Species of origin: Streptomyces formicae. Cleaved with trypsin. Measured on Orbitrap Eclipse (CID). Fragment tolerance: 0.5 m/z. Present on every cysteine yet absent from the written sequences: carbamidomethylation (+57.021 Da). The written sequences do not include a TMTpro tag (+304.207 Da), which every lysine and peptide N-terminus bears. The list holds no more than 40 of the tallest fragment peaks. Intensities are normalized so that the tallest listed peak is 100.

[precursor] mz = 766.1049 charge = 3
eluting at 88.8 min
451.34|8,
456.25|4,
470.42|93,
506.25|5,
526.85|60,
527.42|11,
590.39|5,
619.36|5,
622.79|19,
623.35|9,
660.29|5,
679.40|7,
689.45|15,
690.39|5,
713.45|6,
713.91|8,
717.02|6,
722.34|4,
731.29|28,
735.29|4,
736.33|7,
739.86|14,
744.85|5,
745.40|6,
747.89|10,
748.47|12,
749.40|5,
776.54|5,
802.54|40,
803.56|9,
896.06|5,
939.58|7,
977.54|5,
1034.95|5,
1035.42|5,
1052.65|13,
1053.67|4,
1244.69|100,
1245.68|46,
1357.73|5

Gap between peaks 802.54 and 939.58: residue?
A gap of 137.04 fits histidine (H), residue mass 137.06.

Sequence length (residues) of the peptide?
Length: 18 residues.

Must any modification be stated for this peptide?
Nope.

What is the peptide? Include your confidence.
DVAVIHIPGLLQTEPYAR
Match probability: 0.99

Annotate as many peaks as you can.
y11+ at 1244.69 | b6++ at 470.42 | b7++ at 526.85 | y11+ iso1 at 1245.68 | b5+ at 802.54 | y11++ at 622.79 | b4+ at 689.45 | b7+ at 1052.65 | y13++ at 747.89 | b5+ iso1 at 803.56 | y6+ at 736.33 | b6+ at 939.58 | y12++ at 679.40 | b11++ at 717.02 | b14++ at 896.06 | y8+ at 977.54 | b4+ iso1 at 690.39 | y12+ at 1357.73 | y4+ at 506.25 | b3+ at 590.39 | b7+ iso1 at 1053.67

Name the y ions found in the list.
y4, y6, y8, y11, y12 and y13.

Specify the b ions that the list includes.
b3, b4, b5, b6, b7, b11 and b14.

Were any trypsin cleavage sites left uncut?
Missed sites: 0.

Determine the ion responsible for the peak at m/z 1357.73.
Identity of m/z 1357.73: y12+ - the last 12 residues (IPGLLQTEPYAR), charge 1+.